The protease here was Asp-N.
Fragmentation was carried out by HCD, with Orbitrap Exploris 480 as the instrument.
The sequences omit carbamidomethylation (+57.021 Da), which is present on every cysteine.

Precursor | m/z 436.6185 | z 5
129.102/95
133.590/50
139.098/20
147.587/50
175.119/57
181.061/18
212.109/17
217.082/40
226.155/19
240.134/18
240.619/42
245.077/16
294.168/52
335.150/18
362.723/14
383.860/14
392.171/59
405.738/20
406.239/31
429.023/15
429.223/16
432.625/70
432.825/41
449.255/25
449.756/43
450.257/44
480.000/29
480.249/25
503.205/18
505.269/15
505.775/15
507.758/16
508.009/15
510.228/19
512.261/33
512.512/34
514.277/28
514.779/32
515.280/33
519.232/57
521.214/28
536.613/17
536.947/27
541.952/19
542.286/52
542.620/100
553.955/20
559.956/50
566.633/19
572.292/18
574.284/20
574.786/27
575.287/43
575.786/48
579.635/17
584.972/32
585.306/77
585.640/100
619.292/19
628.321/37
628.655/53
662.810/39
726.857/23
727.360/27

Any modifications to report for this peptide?
No, nothing to report.

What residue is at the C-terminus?
Arginine (R)

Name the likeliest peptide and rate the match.
#1 DEEKPKKSSLCRTVEGCR, probability 99%

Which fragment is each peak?
y3+: 392.171
y8++: 519.232
y1+: 175.119
y14+++: 559.956
a2+: 217.082
y11++: 662.810
y4+: 521.214
b6+: 727.360
y12++: 726.857
y8-H2O++: 510.228
y10++: 619.292
y4-H2O+: 503.205
y2+: 335.150
b2+: 245.077